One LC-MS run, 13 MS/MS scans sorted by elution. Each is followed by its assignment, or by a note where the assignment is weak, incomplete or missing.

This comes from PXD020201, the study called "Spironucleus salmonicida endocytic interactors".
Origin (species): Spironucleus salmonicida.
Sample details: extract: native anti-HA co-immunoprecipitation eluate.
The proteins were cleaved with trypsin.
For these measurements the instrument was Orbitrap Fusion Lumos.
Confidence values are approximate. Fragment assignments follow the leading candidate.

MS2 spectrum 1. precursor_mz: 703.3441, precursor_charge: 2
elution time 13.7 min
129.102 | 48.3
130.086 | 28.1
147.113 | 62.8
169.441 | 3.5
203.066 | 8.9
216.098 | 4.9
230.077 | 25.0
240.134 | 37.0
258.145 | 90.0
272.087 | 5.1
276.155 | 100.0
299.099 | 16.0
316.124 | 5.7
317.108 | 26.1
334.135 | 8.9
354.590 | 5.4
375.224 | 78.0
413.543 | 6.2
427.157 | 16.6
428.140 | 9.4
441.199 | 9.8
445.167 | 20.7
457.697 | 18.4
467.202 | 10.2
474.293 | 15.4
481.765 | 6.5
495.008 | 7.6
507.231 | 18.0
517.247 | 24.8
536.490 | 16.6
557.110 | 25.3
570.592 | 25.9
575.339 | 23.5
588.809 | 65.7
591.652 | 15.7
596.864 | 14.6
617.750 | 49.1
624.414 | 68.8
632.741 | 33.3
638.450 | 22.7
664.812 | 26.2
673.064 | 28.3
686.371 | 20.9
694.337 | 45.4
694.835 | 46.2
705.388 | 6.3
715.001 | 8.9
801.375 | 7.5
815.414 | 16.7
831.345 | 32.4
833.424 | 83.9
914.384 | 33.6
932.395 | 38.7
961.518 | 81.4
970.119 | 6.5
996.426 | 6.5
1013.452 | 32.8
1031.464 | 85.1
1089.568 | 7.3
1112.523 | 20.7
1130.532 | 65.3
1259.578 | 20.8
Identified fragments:
* 276.16 = y2
* 258.15 = y2-H2O
* 1031.46 = b10
* 833.42 = y7
* 961.52 = y8
* 375.22 = y3
* 588.81 = y10(2+)
* 1130.53 = b11
* 147.11 = y1
* 129.10 = y1-H2O
* 694.84 = precursor-NH3(2+)
* 694.34 = precursor-H2O(2+)
* 932.40 = b9
* 914.38 = b9-H2O
* 1013.45 = b10-H2O
* 831.35 = b8
* 130.09 = y1-NH3
* 317.11 = b4
* 230.08 = b3
* 575.34 = y5
* 686.37 = y6-H2O
* 1259.58 = b12
* 445.17 = b5
* 1112.52 = b11-H2O
* 457.70 = b9-H2O(2+)
* 507.23 = b10-H2O(2+)
* 815.41 = y7-H2O
* 427.16 = b5-H2O
* 299.10 = b4-H2O
* 474.29 = y4
* 428.14 = b5-NH3
* 203.07 = internal DS
* 216.10 = internal SQ
Putative IDs:
1. GGDSQKEETVVEK: 99%
Chemical formula: C57H96N16O25 | Theoretical neutral mass: 1404.6733 Da | Matched intensity: 72% | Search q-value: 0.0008 | Protein's organism: Spironucleus salmonicida | Observed mass: 1404.674 Da

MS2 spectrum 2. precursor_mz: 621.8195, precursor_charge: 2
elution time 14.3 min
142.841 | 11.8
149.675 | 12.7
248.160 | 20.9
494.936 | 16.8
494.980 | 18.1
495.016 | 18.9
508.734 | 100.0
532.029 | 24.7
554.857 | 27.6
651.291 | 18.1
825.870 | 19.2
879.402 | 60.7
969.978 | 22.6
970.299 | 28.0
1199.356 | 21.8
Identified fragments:
* 508.73 = y9(2+)
* 879.40 = y8
* 248.16 = y2
* 651.29 = y6
Putative IDs:
1. LIHEVSNSDTK: 90%
Chemical formula: C52H87N15O20 | Theoretical neutral mass: 1241.6252 Da | Matched intensity: 47% | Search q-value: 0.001 | Protein's organism: Spironucleus salmonicida | Observed mass: 1241.624 Da

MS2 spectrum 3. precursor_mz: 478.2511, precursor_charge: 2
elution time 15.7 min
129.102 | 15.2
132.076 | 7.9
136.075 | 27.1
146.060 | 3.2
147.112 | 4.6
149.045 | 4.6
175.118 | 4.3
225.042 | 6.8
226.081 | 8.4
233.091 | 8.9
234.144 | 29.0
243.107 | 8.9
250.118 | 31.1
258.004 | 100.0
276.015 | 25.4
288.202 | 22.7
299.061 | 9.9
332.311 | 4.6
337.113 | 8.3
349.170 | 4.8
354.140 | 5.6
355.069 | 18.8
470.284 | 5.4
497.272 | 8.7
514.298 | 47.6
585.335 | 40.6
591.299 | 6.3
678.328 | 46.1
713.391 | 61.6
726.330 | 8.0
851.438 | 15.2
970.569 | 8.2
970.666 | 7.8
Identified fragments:
* 713.39 = y6
* 514.30 = y4
* 585.34 = y5
* 288.20 = y2
* 243.11 = b2
* 497.27 = y4-NH3
* 226.08 = b2-NH3
* 354.14 = b3-NH3
* 175.12 = y1
Putative IDs:
1. NQQAPELR: 99%
Chemical formula: C39H66N14O14 | Theoretical neutral mass: 954.4883 Da | Matched intensity: 34% | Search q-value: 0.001 | Protein's organism: Spironucleus salmonicida | Observed mass: 954.488 Da

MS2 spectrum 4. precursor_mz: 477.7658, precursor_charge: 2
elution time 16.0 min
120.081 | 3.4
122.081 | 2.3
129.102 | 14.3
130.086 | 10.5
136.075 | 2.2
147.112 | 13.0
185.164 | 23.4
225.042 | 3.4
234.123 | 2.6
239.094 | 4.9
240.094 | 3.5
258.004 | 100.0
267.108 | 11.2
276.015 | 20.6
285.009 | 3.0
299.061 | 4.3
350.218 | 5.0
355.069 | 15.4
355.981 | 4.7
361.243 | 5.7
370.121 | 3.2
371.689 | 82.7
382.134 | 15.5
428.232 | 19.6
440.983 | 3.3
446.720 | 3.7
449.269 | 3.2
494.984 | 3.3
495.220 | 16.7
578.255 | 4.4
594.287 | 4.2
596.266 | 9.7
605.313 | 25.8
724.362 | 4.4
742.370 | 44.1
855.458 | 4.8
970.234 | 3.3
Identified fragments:
* 371.69 = y6(2+)
* 742.37 = y6
* 605.31 = y5
* 185.16 = a2
* 428.23 = y7(2+)
* 495.22 = internal LHED
* 382.13 = internal HED
* 129.10 = y1-H2O
* 147.11 = y1
* 267.11 = internal HE
* 130.09 = y1-NH3
* 361.24 = y3
* 350.22 = b3
* 855.46 = y7
* 724.36 = y6-H2O
* 594.29 = b5
Putative IDs:
1. VLHEDLTK: 99%
Chemical formula: C42H71N11O14 | Theoretical neutral mass: 953.5182 Da | Matched intensity: 60% | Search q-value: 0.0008 | Protein's organism: Spironucleus salmonicida | Observed mass: 953.517 Da

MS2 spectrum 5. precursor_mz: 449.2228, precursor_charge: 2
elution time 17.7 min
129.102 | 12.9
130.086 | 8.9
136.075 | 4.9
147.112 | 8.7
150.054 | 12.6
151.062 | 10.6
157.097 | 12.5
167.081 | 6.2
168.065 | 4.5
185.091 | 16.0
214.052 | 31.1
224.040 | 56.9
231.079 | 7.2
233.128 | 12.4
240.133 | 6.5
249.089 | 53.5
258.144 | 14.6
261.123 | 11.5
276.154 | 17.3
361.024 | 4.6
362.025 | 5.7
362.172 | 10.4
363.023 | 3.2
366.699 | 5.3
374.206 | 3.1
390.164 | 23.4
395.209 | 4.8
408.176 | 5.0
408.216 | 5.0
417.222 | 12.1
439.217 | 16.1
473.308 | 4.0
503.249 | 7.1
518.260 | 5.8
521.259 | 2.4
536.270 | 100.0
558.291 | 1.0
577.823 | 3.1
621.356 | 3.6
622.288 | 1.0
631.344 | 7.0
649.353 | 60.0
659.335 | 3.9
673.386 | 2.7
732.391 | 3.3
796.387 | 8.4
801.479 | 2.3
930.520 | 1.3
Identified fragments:
* 536.27 = y4
* 649.35 = y5
* 249.09 = b2
* 390.16 = internal PYE
* 276.15 = y2
* 439.22 = y3
* 185.09 = b2-CH4SO
* 258.14 = y2-H2O
* 129.10 = y1-H2O
* 233.13 = internal PY-CO
* 417.22 = precursor-CH4SO(2+)
* 261.12 = internal PY
* 362.17 = b3
* 130.09 = y1-NH3
* 147.11 = y1
* 796.39 = y6
* 231.08 = b2-H2O
* 503.25 = internal IPYE
* 631.34 = y5-H2O
* 518.26 = y4-H2O
* 136.08 = immonium Y
* 732.39 = y6-CH4SO
* 374.21 = internal IPY
* 558.29 = b5-CH4SO
* 622.29 = b5
Putative IDs:
1. TM(ox)IPYEK: 99%
Chemical formula: C40H64N8O13S | Theoretical neutral mass: 896.4314 Da | Matched intensity: 68% | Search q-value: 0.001 | Protein's organism: Spironucleus salmonicida | Observed mass: 896.431 Da

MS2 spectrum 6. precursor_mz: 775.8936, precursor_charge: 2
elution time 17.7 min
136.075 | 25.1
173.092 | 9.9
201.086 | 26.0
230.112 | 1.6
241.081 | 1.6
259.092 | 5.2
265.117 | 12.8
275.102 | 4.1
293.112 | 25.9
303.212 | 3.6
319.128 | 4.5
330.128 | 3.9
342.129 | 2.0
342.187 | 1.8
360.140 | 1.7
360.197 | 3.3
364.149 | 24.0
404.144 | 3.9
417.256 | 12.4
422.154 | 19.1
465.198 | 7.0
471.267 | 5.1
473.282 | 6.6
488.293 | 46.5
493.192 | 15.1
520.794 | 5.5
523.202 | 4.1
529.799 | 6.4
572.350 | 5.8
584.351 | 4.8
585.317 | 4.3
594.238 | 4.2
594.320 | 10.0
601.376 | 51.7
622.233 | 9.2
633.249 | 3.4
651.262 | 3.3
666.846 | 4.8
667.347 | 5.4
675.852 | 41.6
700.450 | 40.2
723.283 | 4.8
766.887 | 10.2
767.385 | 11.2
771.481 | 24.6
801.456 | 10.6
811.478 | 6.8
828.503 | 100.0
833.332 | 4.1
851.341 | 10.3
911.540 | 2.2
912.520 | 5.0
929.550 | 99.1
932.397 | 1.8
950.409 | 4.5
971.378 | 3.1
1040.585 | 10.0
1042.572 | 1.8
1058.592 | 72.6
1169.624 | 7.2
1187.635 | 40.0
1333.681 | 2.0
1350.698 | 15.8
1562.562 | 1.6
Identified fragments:
* 828.50 = y8
* 929.55 = y9
* 1058.59 = y10
* 601.38 = y5
* 488.29 = y4
* 675.85 = y12(2+)
* 700.45 = y6
* 1187.64 = y11
* 201.09 = b2
* 293.11 = internal EY
* 136.08 = immonium Y
* 771.48 = y7
* 364.15 = b3
* 422.15 = internal EYE
* 1350.70 = y12
* 493.19 = b4
* 265.12 = internal EY-CO
* 417.26 = y3
* 767.39 = precursor-NH3(2+)
* 851.34 = b8
* 766.89 = precursor-H2O(2+)
* 594.32 = y11(2+)
* 1040.59 = y10-H2O
* 173.09 = a2
* 622.23 = b5
* 1169.62 = y11-H2O
* 465.20 = a4
* 811.48 = y8-NH3
* 529.80 = y10(2+)
* 520.79 = y10-H2O(2+)
* 667.35 = y12-H2O(2+) 13C
* 259.09 = internal EE
* 471.27 = y4-NH3
* 912.52 = y9-NH3
* 584.35 = y5-NH3
* 723.28 = b6
* 666.85 = y12-H2O(2+)
* 950.41 = b9
* 585.32 = y11-H2O(2+)
* 594.24 = a5
* 275.10 = internal EY-H2O
* 523.20 = internal YEET
* 833.33 = b8-H2O
* 404.14 = internal EYE-H2O
* 303.21 = y2
* 911.54 = y9-H2O
* 1333.68 = y12-NH3
* 342.13 = internal EET-H2O
* 932.40 = b9-H2O
* 342.19 = internal ANR
* 360.14 = internal EET
* 241.08 = internal EE-H2O
* 230.11 = internal TGA
Putative IDs:
1. AEYEETGAVIANRK: 99%
Chemical formula: C66H107N19O24 | Theoretical neutral mass: 1549.7736 Da | Matched intensity: 95% | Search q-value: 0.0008 | Protein's organism: Spironucleus salmonicida | Observed mass: 1549.773 Da

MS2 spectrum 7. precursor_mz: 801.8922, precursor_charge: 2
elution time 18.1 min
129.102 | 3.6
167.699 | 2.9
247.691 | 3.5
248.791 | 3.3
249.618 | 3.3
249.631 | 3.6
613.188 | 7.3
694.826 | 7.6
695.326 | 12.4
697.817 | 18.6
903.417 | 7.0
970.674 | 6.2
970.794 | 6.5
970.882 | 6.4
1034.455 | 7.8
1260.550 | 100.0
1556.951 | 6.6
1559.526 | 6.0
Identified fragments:
* 1260.55 = y11
* 695.33 = y12(2+) 13C
* 1034.46 = y9
* 694.83 = y12(2+)
* 903.42 = y8
Putative IDs:
1. TLKPEMENPTEASR: 90%
Chemical formula: C66H111N19O25S | Theoretical neutral mass: 1601.7719 Da | Matched intensity: 63% | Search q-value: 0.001 | Protein's organism: Spironucleus salmonicida | Observed mass: 1601.770 Da

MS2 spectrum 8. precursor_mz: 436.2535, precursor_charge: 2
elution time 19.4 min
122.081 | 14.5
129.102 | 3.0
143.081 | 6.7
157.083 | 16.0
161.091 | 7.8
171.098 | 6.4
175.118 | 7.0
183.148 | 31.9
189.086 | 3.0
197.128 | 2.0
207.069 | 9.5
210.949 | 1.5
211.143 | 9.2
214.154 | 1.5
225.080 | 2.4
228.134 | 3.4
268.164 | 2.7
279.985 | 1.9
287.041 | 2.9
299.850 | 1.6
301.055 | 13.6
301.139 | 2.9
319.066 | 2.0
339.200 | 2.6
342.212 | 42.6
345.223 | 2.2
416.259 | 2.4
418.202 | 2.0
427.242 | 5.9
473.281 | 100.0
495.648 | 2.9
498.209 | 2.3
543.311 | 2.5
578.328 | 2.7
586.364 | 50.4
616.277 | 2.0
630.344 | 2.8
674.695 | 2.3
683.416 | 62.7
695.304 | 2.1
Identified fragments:
* 473.28 = y5
* 683.42 = y7
* 586.36 = y6
* 342.21 = y7(2+)
* 183.15 = internal PL-CO
* 211.14 = internal PL
* 161.09 = a2
* 175.12 = y1
* 427.24 = precursor-H2O(2+)
* 228.13 = internal GAV
* 189.09 = b2
* 268.16 = internal PLG
* 339.20 = internal PLGA
* 416.26 = y4
* 345.22 = y3
Putative IDs:
1. STPLGAVAR: 99%
Chemical formula: C37H66N12O12 | Theoretical neutral mass: 870.4923 Da | Matched intensity: 75% | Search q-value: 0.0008 | Protein's organism: Spironucleus salmonicida | Observed mass: 870.492 Da

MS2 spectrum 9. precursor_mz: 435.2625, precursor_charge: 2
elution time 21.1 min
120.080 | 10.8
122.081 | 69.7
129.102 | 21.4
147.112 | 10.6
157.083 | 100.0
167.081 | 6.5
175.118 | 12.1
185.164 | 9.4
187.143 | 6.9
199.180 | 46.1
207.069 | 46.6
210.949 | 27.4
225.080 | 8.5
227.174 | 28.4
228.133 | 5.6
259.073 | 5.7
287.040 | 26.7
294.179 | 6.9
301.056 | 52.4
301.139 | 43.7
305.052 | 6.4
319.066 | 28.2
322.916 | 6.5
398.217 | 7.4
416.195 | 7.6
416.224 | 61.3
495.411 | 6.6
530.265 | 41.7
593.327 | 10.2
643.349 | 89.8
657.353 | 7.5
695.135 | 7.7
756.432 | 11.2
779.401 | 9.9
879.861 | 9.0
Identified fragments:
* 643.35 = y6
* 416.22 = y4
* 199.18 = a2
* 530.27 = y5
* 227.17 = b2
* 175.12 = y1
* 756.43 = y7
* 398.22 = y4-H2O
Putative IDs:
1. ILINPSGR: 99%
Chemical formula: C38H68N12O11 | Theoretical neutral mass: 868.5131 Da | Matched intensity: 35% | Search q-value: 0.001 | Protein's organism: Spironucleus salmonicida | Observed mass: 868.510 Da

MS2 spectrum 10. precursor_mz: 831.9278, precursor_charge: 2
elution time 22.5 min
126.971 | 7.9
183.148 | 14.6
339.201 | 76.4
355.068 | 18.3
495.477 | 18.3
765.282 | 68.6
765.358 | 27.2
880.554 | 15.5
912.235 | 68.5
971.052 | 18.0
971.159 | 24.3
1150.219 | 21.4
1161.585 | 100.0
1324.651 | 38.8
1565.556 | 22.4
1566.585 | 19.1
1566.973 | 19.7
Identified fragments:
* 1161.59 = y10
* 339.20 = b3
* 1324.65 = y11
* 183.15 = a2
Putative IDs:
1. PIQYPTYNVQQSPK: 60%
Observed mass: 1661.841 Da

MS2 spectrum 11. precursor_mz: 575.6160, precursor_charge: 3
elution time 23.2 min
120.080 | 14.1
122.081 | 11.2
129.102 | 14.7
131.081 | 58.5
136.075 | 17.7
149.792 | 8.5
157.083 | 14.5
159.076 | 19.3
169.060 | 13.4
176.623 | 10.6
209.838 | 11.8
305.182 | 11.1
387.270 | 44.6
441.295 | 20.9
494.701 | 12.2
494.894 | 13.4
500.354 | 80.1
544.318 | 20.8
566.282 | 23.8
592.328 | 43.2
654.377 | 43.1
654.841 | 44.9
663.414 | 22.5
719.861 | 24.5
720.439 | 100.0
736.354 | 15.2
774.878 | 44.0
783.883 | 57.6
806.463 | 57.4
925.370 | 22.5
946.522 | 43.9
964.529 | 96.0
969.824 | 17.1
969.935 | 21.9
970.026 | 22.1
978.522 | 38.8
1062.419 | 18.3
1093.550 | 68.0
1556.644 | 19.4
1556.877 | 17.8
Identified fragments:
* 720.44 = y6
* 500.35 = y4
* 1093.55 = y9
* 131.08 = a2
* 783.88 = y13(2+)
* 654.84 = y11(2+)
* 387.27 = y3
* 774.88 = y13-H2O(2+)
* 978.52 = y8
* 663.41 = y5
* 159.08 = b2
* 1062.42 = b10
* 136.08 = immonium Y
Putative IDs:
1. SAEESKDEEGYLLVR: 99%
Chemical formula: C73H117N19O29 | Theoretical neutral mass: 1723.8265 Da | Matched intensity: 49% | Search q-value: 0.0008 | Protein's organism: Spironucleus salmonicida | Observed mass: 1723.826 Da

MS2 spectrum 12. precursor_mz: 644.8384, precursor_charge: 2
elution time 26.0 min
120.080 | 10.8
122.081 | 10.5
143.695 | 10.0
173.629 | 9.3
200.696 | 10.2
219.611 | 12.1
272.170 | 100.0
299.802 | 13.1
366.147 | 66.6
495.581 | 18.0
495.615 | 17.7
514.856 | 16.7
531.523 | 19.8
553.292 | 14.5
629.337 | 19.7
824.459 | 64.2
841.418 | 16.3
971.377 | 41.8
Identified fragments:
* 272.17 = y2
* 366.15 = b3
* 824.46 = y7
* 120.08 = immonium F
Putative IDs:
1. FAM(ox)VPIQVDPR: 90%
Chemical formula: C58H93N15O16S | Theoretical neutral mass: 1287.6645 Da | Matched intensity: 51% | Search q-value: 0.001 | Protein's organism: Spironucleus salmonicida | Observed mass: 1287.662 Da

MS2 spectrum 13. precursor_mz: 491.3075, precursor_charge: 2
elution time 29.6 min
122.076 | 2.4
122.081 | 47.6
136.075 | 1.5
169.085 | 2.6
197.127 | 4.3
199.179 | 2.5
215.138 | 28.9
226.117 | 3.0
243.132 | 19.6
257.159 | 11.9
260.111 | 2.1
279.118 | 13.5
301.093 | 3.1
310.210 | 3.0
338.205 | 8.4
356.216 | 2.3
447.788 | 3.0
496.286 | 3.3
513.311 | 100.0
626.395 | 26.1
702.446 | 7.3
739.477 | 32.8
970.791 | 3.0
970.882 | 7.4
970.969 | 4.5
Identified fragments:
* 513.31 = y4
* 739.48 = y6
* 215.14 = a2
* 626.40 = y5
* 243.13 = b2
* 257.16 = y4(2+)
* 338.21 = b3-H2O
* 496.29 = y4-NH3
* 226.12 = internal PQ
* 356.22 = b3
Putative IDs:
1. ELLLPQIR: 90%
Chemical formula: C45H80N12O12 | Theoretical neutral mass: 980.6019 Da | Matched intensity: 69% | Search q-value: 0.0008 | Observed mass: 980.600 Da